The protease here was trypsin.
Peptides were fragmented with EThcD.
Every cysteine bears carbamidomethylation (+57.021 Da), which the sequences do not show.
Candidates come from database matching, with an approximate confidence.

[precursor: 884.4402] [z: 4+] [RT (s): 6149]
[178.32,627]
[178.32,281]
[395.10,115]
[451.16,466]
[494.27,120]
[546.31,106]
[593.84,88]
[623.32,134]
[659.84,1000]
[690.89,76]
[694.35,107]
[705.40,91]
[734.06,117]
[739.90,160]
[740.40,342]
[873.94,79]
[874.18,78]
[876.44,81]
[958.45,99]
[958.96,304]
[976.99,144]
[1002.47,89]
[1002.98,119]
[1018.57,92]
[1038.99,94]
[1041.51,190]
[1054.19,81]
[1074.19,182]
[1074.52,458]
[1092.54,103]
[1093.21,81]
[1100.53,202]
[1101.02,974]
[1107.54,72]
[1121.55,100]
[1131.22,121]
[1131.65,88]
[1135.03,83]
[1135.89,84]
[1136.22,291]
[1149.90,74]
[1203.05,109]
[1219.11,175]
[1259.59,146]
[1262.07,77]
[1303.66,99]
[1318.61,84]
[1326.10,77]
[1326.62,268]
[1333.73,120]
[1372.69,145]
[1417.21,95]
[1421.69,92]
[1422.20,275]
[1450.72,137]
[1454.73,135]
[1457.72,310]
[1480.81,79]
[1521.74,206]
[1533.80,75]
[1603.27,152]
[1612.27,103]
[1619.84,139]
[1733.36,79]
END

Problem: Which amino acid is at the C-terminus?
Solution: K = lysine.

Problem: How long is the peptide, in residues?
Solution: Number of residues: 33.

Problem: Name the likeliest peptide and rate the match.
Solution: GAAVMVCSHLGRPTEGEFSAENSLKPVAEYLSK
ID confidence: 99%

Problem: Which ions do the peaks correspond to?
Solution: 494.27 [z4] | 546.31 [c6] | 623.32 [z5] | 694.35 [z6] | 958.96 [c18 2+] | 976.99 [z18 2+] | 1002.47 [c19 2+] | 1002.98 [c19 2+ 13C] | 1018.57 [z9] | 1041.51 [z19 2+] | 1074.19 [z29 3+] | 1074.52 [z29 3+ 13C] | 1100.53 [c11] | 1131.65 [z10] | 1135.89 [c32 3+] | 1136.22 [y31 3+] | 1203.05 [c23 2+] | 1259.59 [c24 2+] | 1303.66 [z24 2+] | 1333.73 [z12+H] | 1421.69 [c27 2+] | 1422.20 [c27 2+ 13C] | 1454.73 [c14] | 1521.74 [c29 2+] | 1603.27 [c30 2+] | 1619.84 [z15]